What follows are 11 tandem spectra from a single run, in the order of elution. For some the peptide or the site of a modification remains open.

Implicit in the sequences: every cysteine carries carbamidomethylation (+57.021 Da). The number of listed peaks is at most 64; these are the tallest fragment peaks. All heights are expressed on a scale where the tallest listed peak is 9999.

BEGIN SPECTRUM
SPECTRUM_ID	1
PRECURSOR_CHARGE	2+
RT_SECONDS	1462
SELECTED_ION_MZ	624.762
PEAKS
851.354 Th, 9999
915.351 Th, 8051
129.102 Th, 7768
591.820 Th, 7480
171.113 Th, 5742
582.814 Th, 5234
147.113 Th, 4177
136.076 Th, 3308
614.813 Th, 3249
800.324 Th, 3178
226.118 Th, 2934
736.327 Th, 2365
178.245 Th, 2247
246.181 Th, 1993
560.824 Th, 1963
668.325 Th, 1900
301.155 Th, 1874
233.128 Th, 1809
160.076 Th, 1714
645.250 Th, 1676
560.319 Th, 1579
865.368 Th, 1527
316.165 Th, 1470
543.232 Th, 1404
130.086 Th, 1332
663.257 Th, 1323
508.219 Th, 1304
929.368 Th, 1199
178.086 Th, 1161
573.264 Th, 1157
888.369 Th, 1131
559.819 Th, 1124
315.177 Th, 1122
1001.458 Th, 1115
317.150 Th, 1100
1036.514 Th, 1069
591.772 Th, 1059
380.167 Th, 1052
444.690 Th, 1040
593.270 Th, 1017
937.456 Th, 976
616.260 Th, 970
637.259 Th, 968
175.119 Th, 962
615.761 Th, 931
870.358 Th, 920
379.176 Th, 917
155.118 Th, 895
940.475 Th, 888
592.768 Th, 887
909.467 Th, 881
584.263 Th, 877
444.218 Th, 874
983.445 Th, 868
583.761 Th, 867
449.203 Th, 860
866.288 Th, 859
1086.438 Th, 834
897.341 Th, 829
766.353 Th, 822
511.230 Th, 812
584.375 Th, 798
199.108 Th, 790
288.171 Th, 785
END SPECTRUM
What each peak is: 175.119 -> y1+, 379.176 -> y3+, 508.219 -> y4+, 637.259 -> y5+, 800.324 -> y6+, 915.351 -> y7+, 449.203 -> b3+, 870.358 -> b6+, 315.177 -> y3-CH4SO+, 444.218 -> y4-CH4SO+, 573.264 -> y5-CH4SO+, 736.327 -> y6-CH4SO+, 851.354 -> y7-CH4SO+, 897.341 -> y7-H2O+, 316.165 -> b2-H2O+, 317.150 -> b2-NH3+, 178.086 -> a1+, 592.768 -> precursor-CH4SO++, 615.761 -> precursor-H2O++, 136.076 -> imm Y, 593.270 -> precursor-CH4SO++ M+1, 616.260 -> precursor-H2O++ M+1
Top candidate: [+42.0106]-YKDYEEGM[+15.9949]R (confidence 65%) or YK[+42.0106]DYEEGM[+15.9949]R (confidence 20%)

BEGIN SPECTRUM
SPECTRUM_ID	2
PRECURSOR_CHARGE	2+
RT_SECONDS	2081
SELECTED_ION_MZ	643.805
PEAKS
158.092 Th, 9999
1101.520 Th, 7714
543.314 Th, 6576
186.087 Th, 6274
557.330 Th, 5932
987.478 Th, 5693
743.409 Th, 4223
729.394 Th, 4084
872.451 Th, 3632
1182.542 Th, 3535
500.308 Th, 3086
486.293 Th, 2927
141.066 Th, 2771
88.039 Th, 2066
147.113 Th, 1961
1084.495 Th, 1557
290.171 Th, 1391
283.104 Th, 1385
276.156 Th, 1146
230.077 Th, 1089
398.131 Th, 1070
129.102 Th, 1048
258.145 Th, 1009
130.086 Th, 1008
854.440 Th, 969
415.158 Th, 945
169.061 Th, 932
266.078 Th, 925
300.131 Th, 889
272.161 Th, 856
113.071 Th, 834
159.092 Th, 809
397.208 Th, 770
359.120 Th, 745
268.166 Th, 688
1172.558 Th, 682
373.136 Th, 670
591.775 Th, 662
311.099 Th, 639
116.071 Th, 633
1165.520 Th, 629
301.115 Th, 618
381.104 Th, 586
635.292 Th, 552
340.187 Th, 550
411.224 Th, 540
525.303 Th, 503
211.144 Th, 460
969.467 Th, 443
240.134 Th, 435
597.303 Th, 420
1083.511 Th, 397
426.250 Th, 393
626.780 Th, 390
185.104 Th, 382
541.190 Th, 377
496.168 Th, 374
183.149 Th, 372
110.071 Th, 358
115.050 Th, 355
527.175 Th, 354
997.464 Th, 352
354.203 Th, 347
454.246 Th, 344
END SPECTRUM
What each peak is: 147.113 -> y1+, 276.156 -> y2+, 486.293 -> y4+, 543.314 -> y5+, 272.161 -> y5++, 729.394 -> y6+, 872.451 -> y7+, 987.478 -> y8+, 1101.520 -> y9+, 1172.558 -> y10+, 186.087 -> b2+, 300.131 -> b3+, 415.158 -> b4+, 129.102 -> y1-H2O+, 130.086 -> y1-NH3+, 258.145 -> y2-H2O+, 525.303 -> y5-H2O+, 854.440 -> y7-H2O+, 969.467 -> y8-H2O+, 1083.511 -> y9-H2O+, 1084.495 -> y9-NH3+, 169.061 -> b2-NH3+, 283.104 -> b3-NH3+, 398.131 -> b4-NH3+, 541.190 -> b5-NH3+, 158.092 -> a2+, 635.292 -> precursor-NH3++, 183.149 -> int. PL-CO, 211.144 -> int. PL, 230.077 -> int. ND, 268.166 -> int. GPL, 301.115 -> int. AND, 340.187 -> int. PLE, 373.136 -> int. NDE[+14.0157], 397.208 -> int. GPLE, 454.246 -> int. WGPL, 88.039 -> imm D, 159.092 -> imm W
Top candidate: NANDE[+14.0157]WGPLEK (confidence 70%) or NANDEWGPLE[+14.0157]K (confidence 15%)

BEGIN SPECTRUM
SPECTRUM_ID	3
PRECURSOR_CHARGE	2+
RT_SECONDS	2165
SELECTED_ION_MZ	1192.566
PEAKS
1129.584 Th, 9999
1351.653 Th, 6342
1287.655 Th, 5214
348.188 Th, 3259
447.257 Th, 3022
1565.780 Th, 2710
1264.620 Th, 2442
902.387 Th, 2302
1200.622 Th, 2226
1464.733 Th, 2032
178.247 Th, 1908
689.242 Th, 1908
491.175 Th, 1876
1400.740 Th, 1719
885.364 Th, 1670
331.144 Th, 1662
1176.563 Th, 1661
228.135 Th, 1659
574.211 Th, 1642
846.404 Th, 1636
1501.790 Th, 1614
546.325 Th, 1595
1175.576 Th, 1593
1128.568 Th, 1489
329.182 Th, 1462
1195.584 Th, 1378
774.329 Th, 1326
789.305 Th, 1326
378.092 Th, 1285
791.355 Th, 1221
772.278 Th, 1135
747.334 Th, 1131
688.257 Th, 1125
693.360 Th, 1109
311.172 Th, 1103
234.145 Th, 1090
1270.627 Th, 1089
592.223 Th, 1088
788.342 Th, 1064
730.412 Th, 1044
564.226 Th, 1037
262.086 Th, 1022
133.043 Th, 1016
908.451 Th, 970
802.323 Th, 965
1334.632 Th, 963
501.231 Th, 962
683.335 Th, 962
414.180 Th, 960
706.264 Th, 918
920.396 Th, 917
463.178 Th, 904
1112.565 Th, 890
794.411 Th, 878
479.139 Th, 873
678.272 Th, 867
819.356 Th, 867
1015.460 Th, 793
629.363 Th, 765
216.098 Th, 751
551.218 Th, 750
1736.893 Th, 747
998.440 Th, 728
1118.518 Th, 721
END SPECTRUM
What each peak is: 234.145 -> y2+, 348.188 -> y3+, 447.257 -> y4+, 546.325 -> y5+, 693.360 -> y6+, 794.411 -> y7+, 908.451 -> y8+, 1264.620 -> y12+, 1351.653 -> y13+, 1464.733 -> y14+, 1565.780 -> y15+, 228.135 -> b2+, 329.182 -> b3+, 706.264 -> b6+, 819.356 -> b7+, 920.396 -> b8+, 629.363 -> y6-CH4SO+, 730.412 -> y7-CH4SO+, 1129.584 -> y11-CH4SO+, 1175.576 -> y11-H2O+, 1176.563 -> y11-NH3+, 1200.622 -> y12-CH4SO+, 1287.655 -> y13-CH4SO+, 1334.632 -> y13-NH3+, 1400.740 -> y14-CH4SO+, 1501.790 -> y15-CH4SO+, 311.172 -> b3-H2O+, 688.257 -> b6-H2O+, 689.242 -> b6-NH3+, 802.323 -> b7-NH3+, 902.387 -> b8-H2O+, 678.272 -> a6+, 791.355 -> a7+, 216.098 -> int. NT, 262.086 -> int. TC, 331.144 -> int. CGL, 378.092 -> int. CCG, 479.139 -> int. TCCG, 491.175 -> int. CCGL, 501.231 -> int. PSTNT, 133.043 -> imm C(cam)
Top candidate: INTCCGLTISAPSTNTM[+15.9949]VVNSK (confidence 99%)

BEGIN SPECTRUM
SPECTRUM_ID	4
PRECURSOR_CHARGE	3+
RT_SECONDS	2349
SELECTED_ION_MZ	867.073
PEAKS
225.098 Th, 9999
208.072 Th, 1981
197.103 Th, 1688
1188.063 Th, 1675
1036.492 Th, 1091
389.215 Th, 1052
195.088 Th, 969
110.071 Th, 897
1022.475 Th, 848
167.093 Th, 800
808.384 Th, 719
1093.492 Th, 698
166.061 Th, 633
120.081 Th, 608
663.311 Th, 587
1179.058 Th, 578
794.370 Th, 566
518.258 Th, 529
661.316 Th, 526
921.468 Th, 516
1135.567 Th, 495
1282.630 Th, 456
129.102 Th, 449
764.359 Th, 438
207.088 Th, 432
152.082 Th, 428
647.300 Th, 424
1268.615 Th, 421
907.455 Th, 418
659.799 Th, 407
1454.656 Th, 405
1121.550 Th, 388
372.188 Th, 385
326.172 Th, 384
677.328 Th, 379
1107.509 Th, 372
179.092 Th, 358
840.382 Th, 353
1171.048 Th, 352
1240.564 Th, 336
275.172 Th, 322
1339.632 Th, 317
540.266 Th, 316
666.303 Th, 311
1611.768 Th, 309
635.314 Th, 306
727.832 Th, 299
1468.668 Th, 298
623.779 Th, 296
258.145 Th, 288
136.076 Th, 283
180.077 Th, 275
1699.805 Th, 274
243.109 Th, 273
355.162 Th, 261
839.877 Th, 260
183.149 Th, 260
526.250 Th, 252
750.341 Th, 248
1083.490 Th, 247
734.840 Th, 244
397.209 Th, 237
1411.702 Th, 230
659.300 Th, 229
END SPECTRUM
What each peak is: no ion series assigned
Top candidate: no reliable match

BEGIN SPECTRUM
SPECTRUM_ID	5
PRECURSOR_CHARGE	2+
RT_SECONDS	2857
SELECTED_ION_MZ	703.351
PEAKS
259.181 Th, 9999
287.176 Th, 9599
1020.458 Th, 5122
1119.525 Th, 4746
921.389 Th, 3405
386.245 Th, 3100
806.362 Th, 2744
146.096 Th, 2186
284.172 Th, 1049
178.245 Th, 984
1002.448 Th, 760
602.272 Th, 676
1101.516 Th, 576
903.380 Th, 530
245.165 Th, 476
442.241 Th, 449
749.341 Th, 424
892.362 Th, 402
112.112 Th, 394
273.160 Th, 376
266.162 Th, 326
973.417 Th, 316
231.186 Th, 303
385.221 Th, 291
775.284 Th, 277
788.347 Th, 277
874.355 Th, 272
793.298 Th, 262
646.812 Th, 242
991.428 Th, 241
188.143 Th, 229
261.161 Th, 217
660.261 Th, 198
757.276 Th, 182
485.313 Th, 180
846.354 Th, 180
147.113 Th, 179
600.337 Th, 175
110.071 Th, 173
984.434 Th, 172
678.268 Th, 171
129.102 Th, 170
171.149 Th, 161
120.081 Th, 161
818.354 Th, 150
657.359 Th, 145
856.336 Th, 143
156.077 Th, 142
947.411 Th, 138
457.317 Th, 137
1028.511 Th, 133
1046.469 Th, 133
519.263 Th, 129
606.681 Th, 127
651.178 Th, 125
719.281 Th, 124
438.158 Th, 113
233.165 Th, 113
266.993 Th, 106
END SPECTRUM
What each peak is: 147.113 -> y1+, 284.172 -> y2+, 385.221 -> y3+, 442.241 -> y4+, 602.272 -> y5+, 749.341 -> y6+, 806.362 -> y7+, 921.389 -> y8+, 1020.458 -> y9+, 1119.525 -> y10+, 287.176 -> b2+, 386.245 -> b3+, 485.313 -> b4+, 600.337 -> b5+, 657.359 -> b6+, 129.102 -> y1-H2O+, 266.162 -> y2-H2O+, 788.347 -> y7-H2O+, 903.380 -> y8-H2O+, 1002.448 -> y9-H2O+, 1101.516 -> y10-H2O+, 112.112 -> a1+, 259.181 -> a2+, 457.317 -> a4+, 110.071 -> imm H, 120.081 -> imm F
Top candidate: [+26.0157]-LFVVDGFCGTHK (confidence 65%)

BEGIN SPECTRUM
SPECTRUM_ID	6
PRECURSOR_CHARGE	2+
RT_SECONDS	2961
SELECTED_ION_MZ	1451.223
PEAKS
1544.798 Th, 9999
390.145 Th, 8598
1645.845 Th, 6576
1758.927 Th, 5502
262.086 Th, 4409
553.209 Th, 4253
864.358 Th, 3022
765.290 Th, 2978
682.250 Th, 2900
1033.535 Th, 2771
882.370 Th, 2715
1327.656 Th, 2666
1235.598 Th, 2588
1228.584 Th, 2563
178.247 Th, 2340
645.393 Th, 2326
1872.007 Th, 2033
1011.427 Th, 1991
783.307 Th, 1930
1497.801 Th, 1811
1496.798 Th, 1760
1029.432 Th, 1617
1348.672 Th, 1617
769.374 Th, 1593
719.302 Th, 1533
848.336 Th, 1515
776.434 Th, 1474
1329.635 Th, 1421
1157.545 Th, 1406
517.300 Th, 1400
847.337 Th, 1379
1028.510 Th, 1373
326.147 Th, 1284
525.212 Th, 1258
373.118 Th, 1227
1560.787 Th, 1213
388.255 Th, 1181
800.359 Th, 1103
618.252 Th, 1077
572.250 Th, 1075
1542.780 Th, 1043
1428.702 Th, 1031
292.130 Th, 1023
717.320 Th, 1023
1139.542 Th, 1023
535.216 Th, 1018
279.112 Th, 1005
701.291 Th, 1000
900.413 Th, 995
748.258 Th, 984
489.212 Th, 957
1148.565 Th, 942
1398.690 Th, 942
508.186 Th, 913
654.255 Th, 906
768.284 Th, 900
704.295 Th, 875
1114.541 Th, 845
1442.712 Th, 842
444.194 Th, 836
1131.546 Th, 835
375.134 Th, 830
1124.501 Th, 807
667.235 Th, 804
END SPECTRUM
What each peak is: 388.255 -> y4+, 517.300 -> y5+, 645.393 -> y6+, 776.434 -> y7+, 1033.535 -> y9+, 1148.565 -> y10+, 1235.598 -> y11+, 1348.672 -> y12+, 1544.798 -> y14+, 1645.845 -> y15+, 1758.927 -> y16+, 1872.007 -> y17+, 262.086 -> b2+, 390.145 -> b3+, 553.209 -> b4+, 682.250 -> b5+, 783.307 -> b6+, 882.370 -> b7+, 1029.432 -> b8+, 1131.546 -> y10-NH3+, 326.147 -> b3-CH4SO+, 373.118 -> b3-NH3+, 489.212 -> b4-CH4SO+, 618.252 -> b5-CH4SO+, 719.302 -> b6-CH4SO+, 765.290 -> b6-H2O+, 864.358 -> b7-H2O+, 1011.427 -> b8-H2O+, 1124.501 -> b9-H2O+, 525.212 -> a4+, 654.255 -> a5+, 292.130 -> int. QY, 535.216 -> int. NQYE
Top candidate: M[+15.9949]NQYETVFILTPVLSDEQMKEAVAK isolated at M+1 (confidence 99%)
Species: Prevotella intermedia

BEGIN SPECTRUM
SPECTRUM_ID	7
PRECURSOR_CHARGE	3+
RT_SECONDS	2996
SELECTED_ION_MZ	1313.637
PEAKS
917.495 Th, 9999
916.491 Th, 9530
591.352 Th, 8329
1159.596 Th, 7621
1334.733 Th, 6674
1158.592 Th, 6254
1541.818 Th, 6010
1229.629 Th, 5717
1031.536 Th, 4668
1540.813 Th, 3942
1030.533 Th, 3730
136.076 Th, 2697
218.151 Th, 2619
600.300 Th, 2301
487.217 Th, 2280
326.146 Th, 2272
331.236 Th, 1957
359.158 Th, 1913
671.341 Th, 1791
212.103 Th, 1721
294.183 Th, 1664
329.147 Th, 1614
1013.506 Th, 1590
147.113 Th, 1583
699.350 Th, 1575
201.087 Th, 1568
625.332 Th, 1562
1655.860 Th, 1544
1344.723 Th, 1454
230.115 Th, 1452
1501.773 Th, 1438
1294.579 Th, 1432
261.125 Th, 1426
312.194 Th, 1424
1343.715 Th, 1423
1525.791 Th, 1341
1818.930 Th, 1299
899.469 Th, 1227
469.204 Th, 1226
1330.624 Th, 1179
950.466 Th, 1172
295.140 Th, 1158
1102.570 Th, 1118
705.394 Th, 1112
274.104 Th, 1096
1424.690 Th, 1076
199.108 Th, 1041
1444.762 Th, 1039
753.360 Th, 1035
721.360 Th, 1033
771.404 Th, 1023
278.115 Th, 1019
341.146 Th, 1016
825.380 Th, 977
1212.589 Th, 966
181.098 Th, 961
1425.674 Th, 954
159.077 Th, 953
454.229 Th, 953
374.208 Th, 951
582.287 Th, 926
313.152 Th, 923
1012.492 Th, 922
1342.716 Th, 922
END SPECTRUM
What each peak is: 147.113 -> y1+, 218.151 -> y2+, 331.236 -> y3+, 591.352 -> y5+, 705.394 -> y6+, 916.491 -> y8+, 1030.533 -> y9+, 1158.592 -> y11+, 1229.629 -> y12+, 1342.716 -> y13+, 1540.813 -> y15+, 159.077 -> b2+, 230.115 -> b3+, 359.158 -> b4+, 487.217 -> b5+, 600.300 -> b6+, 671.341 -> b7+, 899.469 -> y8-NH3+, 1013.506 -> y9-NH3+, 212.103 -> b3-H2O+, 341.146 -> b4-H2O+, 469.204 -> b5-H2O+, 582.287 -> b6-H2O+, 825.380 -> b9-NH3+, 181.098 -> int. PT-H2O, 199.108 -> int. PT, 201.087 -> int. AE, 261.125 -> int. PY, 274.104 -> int. TDG, 278.115 -> int. YN, 294.183 -> int. PTL-H2O, 295.140 -> int. NPT-H2O, 312.194 -> int. PTL, 313.152 -> int. NPT, 326.146 -> int. NPN, 329.147 -> int. AEQ, 374.208 -> int. PYL, 699.350 -> int. PNNPYL, 136.076 -> imm Y, 917.495 -> y8+ M+1, 1031.536 -> y9+ M+1, 1159.596 -> y11+ M+1, 1343.715 -> y13+ M+1, 1344.723 -> y13+ M+2, 1541.818 -> y15+ M+1
Top candidate: SAAEQIANGNTEAALLTDGEYYNPTLAGANPNNPYLAK isolated at M+2 (confidence 70%) or SAAEQIANGNTEAALLTDGEYYN[+0.9840]PTLAGANPNNPYLAK isolated at M+1 (confidence 15%)
Species: Prevotella intermedia

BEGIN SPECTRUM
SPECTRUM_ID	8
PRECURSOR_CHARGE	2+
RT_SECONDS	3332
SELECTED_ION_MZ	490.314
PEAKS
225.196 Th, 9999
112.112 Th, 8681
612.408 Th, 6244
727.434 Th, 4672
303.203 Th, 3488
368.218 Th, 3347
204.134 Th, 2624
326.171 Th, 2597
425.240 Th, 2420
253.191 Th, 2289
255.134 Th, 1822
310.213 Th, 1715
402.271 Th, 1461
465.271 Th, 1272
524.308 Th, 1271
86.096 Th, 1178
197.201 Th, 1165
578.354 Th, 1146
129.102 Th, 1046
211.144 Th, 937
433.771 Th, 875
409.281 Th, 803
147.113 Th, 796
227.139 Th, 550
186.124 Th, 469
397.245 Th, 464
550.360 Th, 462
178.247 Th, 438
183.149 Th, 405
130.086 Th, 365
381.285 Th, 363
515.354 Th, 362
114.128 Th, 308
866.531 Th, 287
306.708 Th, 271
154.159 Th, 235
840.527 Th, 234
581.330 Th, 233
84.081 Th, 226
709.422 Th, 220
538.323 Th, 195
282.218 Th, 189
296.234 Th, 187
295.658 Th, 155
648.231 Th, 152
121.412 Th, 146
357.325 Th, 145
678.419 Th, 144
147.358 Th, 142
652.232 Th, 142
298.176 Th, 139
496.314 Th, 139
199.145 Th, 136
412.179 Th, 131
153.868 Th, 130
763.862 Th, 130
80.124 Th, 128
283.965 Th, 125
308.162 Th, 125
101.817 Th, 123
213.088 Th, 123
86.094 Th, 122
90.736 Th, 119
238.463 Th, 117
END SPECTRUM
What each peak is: 147.113 -> y1+, 204.134 -> y2+, 303.203 -> y3+, 402.271 -> y4+, 515.354 -> y5+, 612.408 -> y6+, 306.708 -> y6++, 727.434 -> y7+, 840.527 -> y8+, 253.191 -> b2+, 368.218 -> b3+, 465.271 -> b4+, 578.354 -> b5+, 129.102 -> y1-H2O+, 130.086 -> y1-NH3+, 186.124 -> y2-H2O+, 709.422 -> y7-H2O+, 112.112 -> a1+, 225.196 -> a2+, 550.360 -> a5+, 183.149 -> int. PL-CO, 199.145 -> int. VV, 211.144 -> int. PL, 213.088 -> int. DP, 310.213 -> int. PLV, 326.171 -> int. LDP, 409.281 -> int. PLVV, 425.240 -> int. DPLV, 84.081 -> imm K-NH3, 86.096 -> imm L/I
Top candidate: [+26.0157]-ILDPLVVGK (confidence 80%)

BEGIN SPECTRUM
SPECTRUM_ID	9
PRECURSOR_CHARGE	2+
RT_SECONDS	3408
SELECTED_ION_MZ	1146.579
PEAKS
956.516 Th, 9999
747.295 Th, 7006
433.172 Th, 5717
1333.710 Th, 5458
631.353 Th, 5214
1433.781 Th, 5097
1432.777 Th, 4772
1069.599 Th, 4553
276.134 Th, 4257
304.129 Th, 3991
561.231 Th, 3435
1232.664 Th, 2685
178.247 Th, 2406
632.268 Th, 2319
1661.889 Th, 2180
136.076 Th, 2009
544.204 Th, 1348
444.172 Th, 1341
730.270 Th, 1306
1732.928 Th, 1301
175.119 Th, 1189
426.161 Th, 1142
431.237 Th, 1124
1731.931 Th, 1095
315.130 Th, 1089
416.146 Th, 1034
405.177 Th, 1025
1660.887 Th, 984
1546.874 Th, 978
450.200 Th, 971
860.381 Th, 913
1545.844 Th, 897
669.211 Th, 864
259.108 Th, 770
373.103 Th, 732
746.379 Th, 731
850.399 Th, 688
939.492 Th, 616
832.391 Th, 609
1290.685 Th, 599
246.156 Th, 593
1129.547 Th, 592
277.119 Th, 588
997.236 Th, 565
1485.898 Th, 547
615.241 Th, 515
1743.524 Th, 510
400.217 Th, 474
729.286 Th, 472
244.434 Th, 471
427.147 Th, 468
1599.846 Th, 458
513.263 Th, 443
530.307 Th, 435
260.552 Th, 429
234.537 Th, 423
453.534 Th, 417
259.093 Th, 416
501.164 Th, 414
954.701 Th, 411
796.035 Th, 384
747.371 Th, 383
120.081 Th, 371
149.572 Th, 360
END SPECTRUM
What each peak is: 175.119 -> y1+, 246.156 -> y2+, 431.237 -> y4+, 530.307 -> y5+, 631.353 -> y6+, 746.379 -> y7+, 956.516 -> y9+, 1069.599 -> y10+, 1232.664 -> y11+, 1333.710 -> y12+, 1432.777 -> y13+, 1660.887 -> y15+, 1731.931 -> y16+, 304.129 -> b2+, 433.172 -> b3+, 561.231 -> b4+, 632.268 -> b5+, 747.295 -> b6+, 860.381 -> b7+, 939.492 -> y9-NH3+, 416.146 -> b3-NH3+, 544.204 -> b4-NH3+, 615.241 -> b5-NH3+, 729.286 -> b6-H2O+, 730.270 -> b6-NH3+, 276.134 -> a2+, 405.177 -> a3+, 315.130 -> int. QAD, 444.172 -> int. EQAD, 136.076 -> imm Y, 1433.781 -> y13+ M+1, 1732.928 -> y16+ M+1
Top candidate: [+26.0157]-NYEQADIVTYLPIDTVANAR (confidence 75%)

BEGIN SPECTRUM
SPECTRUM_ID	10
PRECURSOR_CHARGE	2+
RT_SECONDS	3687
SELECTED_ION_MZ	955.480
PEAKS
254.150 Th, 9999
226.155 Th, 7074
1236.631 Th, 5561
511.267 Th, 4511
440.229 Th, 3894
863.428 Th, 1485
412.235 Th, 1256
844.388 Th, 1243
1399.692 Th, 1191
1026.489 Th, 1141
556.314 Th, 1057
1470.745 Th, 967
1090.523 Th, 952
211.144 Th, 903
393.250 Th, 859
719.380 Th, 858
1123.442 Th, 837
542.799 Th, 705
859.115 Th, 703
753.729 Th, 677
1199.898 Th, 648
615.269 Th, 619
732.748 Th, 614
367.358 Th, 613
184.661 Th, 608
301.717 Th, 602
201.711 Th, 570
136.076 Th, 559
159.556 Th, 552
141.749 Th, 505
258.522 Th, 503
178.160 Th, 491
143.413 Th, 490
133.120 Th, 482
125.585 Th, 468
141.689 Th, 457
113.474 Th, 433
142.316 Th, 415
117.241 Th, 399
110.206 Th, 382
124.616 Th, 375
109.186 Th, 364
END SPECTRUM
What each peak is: 393.250 -> y3+, 556.314 -> y4+, 719.380 -> y5+, 863.428 -> y7+, 1026.489 -> y8+, 1236.631 -> y10+, 1399.692 -> y11+, 1470.745 -> y12+, 254.150 -> b2+, 440.229 -> b3+, 511.267 -> b4+, 226.155 -> a2+, 412.235 -> a3+, 211.144 -> int. PL, 136.076 -> imm Y
Top candidate: [+26.0157]-NLWAYPLYGSYYFVK (confidence 90%)

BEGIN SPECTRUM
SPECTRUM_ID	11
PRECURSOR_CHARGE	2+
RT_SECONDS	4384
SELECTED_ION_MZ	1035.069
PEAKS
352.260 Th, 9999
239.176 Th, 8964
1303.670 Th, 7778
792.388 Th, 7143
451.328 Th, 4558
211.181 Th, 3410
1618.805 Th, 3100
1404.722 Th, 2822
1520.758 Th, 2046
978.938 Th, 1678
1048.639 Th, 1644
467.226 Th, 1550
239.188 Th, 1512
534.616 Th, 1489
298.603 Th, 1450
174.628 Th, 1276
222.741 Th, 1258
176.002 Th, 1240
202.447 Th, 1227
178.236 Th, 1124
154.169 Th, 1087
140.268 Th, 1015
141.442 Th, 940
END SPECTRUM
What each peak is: 467.226 -> y3+, 792.388 -> y6+, 1303.670 -> y11+, 1404.722 -> y12+, 1618.805 -> y14+, 239.176 -> b2+, 352.260 -> b3+, 451.328 -> b4+, 211.181 -> a2+
Top candidate: [+26.0157]-VLLVVDTPAMLVPLDEYR (confidence 40%)

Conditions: Taxon: Prevotella intermedia ATCC 25611 = DSM 20706. Sample details: strain: ATCC 25611. The protein sample was treated with trypsin for digestion. Instrument: Orbitrap Fusion Lumos.